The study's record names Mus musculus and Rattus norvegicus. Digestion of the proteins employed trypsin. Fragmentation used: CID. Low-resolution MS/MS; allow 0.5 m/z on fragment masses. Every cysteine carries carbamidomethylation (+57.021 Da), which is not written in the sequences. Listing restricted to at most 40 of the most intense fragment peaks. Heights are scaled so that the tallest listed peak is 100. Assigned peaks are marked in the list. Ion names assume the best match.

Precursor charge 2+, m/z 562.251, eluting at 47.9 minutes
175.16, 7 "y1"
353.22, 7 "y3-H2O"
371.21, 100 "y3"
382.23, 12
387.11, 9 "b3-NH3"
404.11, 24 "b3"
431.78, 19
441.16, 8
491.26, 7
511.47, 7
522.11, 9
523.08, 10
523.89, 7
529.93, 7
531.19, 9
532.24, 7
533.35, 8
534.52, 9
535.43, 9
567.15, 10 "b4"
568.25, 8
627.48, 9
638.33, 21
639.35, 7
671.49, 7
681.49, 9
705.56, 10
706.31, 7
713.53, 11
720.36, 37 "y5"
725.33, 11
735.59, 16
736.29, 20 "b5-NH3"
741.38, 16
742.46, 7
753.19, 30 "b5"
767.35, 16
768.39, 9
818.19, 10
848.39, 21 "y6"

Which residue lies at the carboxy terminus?
Arginine (R).

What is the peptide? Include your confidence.
1. CDQYWPVR [0.99]